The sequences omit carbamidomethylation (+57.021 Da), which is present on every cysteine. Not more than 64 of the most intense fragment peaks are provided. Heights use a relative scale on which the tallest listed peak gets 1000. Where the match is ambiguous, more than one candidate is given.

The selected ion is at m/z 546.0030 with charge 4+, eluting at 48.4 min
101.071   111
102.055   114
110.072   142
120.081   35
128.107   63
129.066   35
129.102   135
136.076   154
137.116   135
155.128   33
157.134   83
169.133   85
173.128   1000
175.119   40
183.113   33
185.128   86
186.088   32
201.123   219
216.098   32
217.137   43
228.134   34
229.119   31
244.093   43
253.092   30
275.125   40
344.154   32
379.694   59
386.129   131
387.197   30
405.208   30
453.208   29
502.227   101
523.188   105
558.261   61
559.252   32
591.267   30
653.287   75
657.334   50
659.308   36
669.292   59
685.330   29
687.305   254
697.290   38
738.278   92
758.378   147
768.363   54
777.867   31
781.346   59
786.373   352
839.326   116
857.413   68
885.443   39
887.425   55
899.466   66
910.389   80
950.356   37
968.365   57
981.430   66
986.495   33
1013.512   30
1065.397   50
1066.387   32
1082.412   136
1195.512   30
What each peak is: 386.129 [y3]; 523.188 [y4]; 738.278 [y6]; 839.326 [y7]; 968.365 [y8]; 1082.412 [y9]; 201.123 [b2]; 887.425 [b8]; 986.495 [b9]; 253.092 [y4-H2O++]; 950.356 [y8-H2O]; 183.113 [b2-H2O]; 173.128 [a2]; 186.088 [int. GQ]; 216.098 [int. SQ]; 228.134 [int. QV]; 229.119 [int. VE]; 244.093 [int. NE]; 275.125 [int. HH]; 387.197 [int. ETR]; 502.227 [int. ETRD]; 101.071 [imm. Q]; 102.055 [imm. E]; 110.072 [imm. H]
Assignment: TVETRDGQVINETSQHHDD, confident, 99%
Mods: none
Calculated monoisotopic mass: 2179.9730 Da
Matched intensity: 49%
Observed mass: 2179.983 Da

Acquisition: Sampled organism(s): Homo sapiens. Sample details: material: breast tumour tissue (FFPE) spiked with super-SILAC mix. The fragments were produced by HCD.